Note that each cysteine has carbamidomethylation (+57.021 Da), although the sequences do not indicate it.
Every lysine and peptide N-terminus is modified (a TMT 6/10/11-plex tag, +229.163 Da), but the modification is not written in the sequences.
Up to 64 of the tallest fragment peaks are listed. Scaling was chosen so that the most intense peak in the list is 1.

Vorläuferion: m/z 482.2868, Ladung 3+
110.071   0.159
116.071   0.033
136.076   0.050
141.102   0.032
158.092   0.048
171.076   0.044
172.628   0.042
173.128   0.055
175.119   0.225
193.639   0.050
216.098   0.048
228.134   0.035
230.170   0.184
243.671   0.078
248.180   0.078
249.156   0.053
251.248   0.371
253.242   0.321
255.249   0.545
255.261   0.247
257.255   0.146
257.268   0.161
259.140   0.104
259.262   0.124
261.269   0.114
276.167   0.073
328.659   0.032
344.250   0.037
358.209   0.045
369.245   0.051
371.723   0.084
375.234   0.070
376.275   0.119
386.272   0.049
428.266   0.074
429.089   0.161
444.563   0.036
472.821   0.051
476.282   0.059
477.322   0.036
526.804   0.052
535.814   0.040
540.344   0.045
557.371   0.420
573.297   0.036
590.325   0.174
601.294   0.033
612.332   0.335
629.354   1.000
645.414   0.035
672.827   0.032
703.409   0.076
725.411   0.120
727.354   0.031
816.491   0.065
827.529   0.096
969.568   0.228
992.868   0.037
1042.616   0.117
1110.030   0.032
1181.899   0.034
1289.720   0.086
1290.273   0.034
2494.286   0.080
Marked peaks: b3+ (629.354) | b3-NH3+ (612.332) | b6+ (969.568) | y1+ (175.119) | intact tag (230.170) | y5+ (590.325) | b4-NH3+ (725.411) | y2-NH3+ (259.140) | b4++ (371.723) | y6+ (703.409) | b5++ (428.266) | y2+ (276.167) | y3+ (375.234) | y7+ (816.491) | y4+ (476.282) | b2-NH3++ (249.156) | b7-H2O++ (526.804) | b1++ (193.639) | b1+ (386.272) | y1-NH3+ (158.092) | internal-NT (216.098) | y3-NH3+ (358.209) | b7++ (535.814) | y5-NH3+ (573.297) | internal-LN (228.134)
Suggested sequence: RQDLLNTVTR, probability 0.99
Mods: only the fixed ones | Elemental formula: C58[13C]4H110N19[15N]O19 | Precursor mass error: +1.7 ppm | Bonds covered: 8 of 9 | Organism: Cyprinodon variegatus | Neutral mass: 1443.839 Da | Order taken from the database: Q2-D3

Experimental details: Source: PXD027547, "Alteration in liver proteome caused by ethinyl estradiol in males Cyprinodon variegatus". Biological source: Cyprinodon variegatus. Sample details: run type: fraction series; material: liver; sex: male; TMT mix: 5 ethinyl estradiol 100 ng/L pools and 5 solvent control (DMSO) pools; time: 7 days exposure. Protein cleavage by trypsin. Spectra were acquired on LTQ Orbitrap Elite.